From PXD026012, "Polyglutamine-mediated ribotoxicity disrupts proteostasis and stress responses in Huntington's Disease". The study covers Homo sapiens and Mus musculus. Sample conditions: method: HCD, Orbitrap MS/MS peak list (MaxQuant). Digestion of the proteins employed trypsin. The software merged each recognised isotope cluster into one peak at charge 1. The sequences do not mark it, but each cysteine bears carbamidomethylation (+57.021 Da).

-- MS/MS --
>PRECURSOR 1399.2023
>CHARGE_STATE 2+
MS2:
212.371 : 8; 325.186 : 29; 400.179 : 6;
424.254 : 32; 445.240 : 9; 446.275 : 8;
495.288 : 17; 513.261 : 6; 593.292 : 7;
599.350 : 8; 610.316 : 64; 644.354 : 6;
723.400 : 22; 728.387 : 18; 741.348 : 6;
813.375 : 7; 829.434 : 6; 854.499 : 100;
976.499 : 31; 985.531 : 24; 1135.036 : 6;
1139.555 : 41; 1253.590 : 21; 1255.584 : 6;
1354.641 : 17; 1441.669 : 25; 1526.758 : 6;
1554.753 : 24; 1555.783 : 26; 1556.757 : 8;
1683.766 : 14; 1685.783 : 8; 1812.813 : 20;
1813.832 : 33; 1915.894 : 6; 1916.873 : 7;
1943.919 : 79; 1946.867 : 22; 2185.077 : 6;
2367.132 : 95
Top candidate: TLRDIETFYNTSIEEMPLNVADLI
Certainty: 99%
Theoretical neutral mass: 2796.3892 Da; Precursor mass error: +0.3 ppm; Intensity explained: 77%; Bonds covered: 13 of 23; Neutral mass: 2796.390 Da; Residues whose order the peaks leave open: T1-I5, P17-L18, N19-V20, A21-I24
Matched peaks: internal PLN at 325.186; internal NVAD at 400.179; internal PLNV at 424.254; internal PLNVA at 495.288; b5 at 599.350; internal PLNVAD at 610.316; y6 at 644.354; b6 at 728.387; b7 at 829.434; y8 at 854.499; b8 at 976.499; y9 at 985.531; b9 at 1139.555; b10 at 1253.590; b11 at 1354.641; b12 at 1441.669; y14-H2O at 1526.758; b13 at 1554.753; b15 at 1812.813; a16 at 1915.894; b16 at 1943.919; b20 at 2367.132